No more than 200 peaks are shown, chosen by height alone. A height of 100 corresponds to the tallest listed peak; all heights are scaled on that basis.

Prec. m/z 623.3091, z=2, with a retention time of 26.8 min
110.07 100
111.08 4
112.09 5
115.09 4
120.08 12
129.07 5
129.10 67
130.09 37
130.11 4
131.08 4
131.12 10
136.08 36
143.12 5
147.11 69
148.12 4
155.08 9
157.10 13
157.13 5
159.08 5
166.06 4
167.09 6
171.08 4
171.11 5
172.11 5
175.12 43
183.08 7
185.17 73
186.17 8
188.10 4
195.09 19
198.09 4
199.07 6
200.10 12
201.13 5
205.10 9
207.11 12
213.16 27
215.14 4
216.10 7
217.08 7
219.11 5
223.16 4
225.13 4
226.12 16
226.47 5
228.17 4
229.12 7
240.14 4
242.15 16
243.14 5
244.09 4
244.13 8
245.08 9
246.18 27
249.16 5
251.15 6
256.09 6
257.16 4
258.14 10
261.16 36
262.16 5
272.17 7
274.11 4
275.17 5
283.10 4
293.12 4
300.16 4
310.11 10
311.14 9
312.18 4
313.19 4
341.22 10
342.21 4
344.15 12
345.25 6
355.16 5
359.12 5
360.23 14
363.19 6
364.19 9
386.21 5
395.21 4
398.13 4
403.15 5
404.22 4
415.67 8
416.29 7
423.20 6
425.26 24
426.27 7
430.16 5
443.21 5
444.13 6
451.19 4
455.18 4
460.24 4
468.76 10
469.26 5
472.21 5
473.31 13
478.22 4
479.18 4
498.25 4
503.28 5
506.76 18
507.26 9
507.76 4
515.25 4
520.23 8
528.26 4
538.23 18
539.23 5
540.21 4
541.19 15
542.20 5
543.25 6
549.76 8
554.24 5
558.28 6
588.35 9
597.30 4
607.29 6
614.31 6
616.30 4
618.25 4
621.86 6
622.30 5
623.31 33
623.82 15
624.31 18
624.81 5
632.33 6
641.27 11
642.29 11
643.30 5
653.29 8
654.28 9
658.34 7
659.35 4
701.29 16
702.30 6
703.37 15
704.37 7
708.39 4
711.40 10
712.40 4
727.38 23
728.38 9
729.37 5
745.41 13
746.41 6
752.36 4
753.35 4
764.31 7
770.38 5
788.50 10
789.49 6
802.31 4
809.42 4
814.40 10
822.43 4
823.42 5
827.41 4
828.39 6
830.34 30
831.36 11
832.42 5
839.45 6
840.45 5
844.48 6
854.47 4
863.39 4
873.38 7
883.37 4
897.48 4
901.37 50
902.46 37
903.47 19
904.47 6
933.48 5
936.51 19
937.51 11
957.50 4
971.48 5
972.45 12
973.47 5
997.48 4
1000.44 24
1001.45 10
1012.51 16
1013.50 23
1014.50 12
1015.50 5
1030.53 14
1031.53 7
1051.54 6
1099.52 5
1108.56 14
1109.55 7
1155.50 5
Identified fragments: 147.11 is y1, 246.18 is y2, 345.25 is y3, 416.29 is y4, 708.39 is y6, 823.42 is y7, 936.51 is y8, 468.76 is y8 2+, 1051.54 is y9, 1108.56 is y10, 195.09 is b2, 310.11 is b3, 423.20 is b4, 538.23 is b5, 701.29 is b6, 830.34 is b7, 415.67 is b7 2+, 901.37 is b8, 451.19 is b8 2+, 1000.44 is b9, 1099.52 is b10, 129.10 is y1-H2O, 130.09 is y1-NH3, 228.17 is y2-H2O, 460.24 is y8-NH3 2+, 520.23 is b5-H2O, 883.37 is b8-H2O, 167.09 is a2, 395.21 is a4, 873.38 is a8, 972.45 is a9, 614.31 is precursor-H2O 2+, 623.31 is precursor 2+, 300.16 is internal-EAV, 344.15 is internal-DID, 479.18 is internal-DYEA, 110.07 is H immonium, 136.08 is Y immonium, 111.08 is H immonium isotope, 130.11 is y1-H2O isotope, 148.12 is y1 isotope, 469.26 is y8 2+ isotope, 539.23 is b5 isotope, 623.82 is precursor 2+ isotope, 702.30 is b6 isotope, 937.51 is y8 isotope, 1001.45 is b9 isotope
Candidate: HGDIDYEAVVK
Certainty: near certain
Modifications: none
Elemental formula: C55H84N14O19
Calculated monoisotopic mass: 1244.6037 Da
Error: -0.1 ppm
Matched intensity: 38%
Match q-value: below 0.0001
Observed mass: 1244.604 Da
Order not fixed by the main ion series: none

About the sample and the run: Digest: trypsin. Tandem mass spectra were obtained by HCD.